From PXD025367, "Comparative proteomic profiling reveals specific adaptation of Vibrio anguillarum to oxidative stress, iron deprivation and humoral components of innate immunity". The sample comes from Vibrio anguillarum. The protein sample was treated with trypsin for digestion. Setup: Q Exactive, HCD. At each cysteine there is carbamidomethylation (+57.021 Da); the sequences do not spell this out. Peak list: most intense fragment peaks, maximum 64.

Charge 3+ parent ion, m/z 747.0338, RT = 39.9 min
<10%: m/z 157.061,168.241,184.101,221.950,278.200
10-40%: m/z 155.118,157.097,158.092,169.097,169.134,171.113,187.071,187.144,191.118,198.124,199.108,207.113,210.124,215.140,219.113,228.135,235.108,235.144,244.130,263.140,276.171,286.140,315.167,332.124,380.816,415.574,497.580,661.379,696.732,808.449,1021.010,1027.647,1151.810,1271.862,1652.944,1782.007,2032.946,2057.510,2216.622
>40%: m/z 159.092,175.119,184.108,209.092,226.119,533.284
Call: DKADSFAVDATYFFKPNFR 90%
Molecular formula: C105H147N25O30
Monoisotopic mass: 2238.0746 Da
Precursor error: +2.2 ppm
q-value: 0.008
Observed mass: 2238.080 Da
Order not fixed by the main ion series: D1-K2, D4-F13, P16-F18
Fragment assignments:
* 226.12 = b_2-H2O
* 533.28 = y_4
* 175.12 = y_1
* 244.13 = b_2
* 661.38 = y_5
* 808.45 = y_6
* 286.14 = int AVD
* 315.17 = b_3
* 158.09 = y_1-NH3